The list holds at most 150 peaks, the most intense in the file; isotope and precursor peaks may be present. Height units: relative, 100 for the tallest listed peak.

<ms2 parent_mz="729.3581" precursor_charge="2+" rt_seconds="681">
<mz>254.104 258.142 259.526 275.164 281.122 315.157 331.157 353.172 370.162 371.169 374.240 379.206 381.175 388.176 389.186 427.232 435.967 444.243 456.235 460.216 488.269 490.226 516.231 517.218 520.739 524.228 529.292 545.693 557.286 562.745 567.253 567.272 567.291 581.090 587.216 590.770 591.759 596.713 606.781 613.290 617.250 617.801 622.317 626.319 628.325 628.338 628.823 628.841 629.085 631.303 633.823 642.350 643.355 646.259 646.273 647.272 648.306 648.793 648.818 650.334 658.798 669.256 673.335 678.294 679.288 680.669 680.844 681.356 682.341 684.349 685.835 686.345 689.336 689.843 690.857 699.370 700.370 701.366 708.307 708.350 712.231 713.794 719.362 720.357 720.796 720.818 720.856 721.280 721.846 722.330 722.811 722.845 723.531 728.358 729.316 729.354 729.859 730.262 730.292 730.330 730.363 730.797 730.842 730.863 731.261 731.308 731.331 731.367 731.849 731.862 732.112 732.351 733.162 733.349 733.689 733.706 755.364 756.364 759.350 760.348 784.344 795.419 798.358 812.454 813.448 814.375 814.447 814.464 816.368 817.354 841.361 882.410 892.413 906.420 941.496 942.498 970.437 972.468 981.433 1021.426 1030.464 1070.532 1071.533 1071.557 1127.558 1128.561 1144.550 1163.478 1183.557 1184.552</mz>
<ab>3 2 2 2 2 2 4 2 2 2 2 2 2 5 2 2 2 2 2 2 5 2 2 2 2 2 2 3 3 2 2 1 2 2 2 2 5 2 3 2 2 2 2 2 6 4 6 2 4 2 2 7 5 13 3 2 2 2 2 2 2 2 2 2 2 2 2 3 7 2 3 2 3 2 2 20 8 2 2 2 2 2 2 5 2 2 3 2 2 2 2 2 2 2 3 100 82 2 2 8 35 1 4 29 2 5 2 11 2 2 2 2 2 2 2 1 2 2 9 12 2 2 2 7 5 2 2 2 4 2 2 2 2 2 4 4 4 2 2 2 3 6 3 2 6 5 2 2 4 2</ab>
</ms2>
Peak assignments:
  258.142 y2-NH3
  275.164 y2
  331.157 b3
  370.162 b4-H2O
  371.169 b7-H2O++
  374.240 y3
  388.176 b4
  488.269 y4
  517.218 b5
  628.338 y12++
  628.841 y12++ 13C
  642.350 y6
  643.355 y6 13C
  646.273 b6
  647.272 b6 13C
  682.341 y7-NH3
  685.835 y13++
  699.370 y7
  700.370 y7 13C
  720.357 parent-H2O++
  720.856 parent-H2O++ 13C
  729.354 parent++
  729.859 parent++ 13C
  759.350 b7
  795.419 y8-NH3
  798.358 b8-H2O
  812.454 y8
  816.368 b8
  941.496 y9
  970.437 b10
  1070.532 y10
  1071.533 y10 13C
  1127.558 y11
  1128.561 y11 13C
  1183.557 b12
  1184.552 b12 13C
Potential peptides:
  SDKGEELGPGNVQK | almost certain
Calculated monoisotopic mass: 1456.7158 Da; Error: -9.7 ppm; Explained intensity: 50%; Precursor neutral mass: 1456.702 Da; Residues whose order the peaks leave open: P9-G10, Q13-K14

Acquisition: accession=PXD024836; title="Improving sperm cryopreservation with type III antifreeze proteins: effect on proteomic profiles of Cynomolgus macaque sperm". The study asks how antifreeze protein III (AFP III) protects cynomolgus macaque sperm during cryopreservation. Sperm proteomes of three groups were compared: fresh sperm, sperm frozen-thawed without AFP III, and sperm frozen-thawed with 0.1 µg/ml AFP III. Recorded for this sample: organism: Macaca fascicularis; material: sperm. Protein cleavage by trypsin. Measurements were performed with timsTOF Pro as the instrument.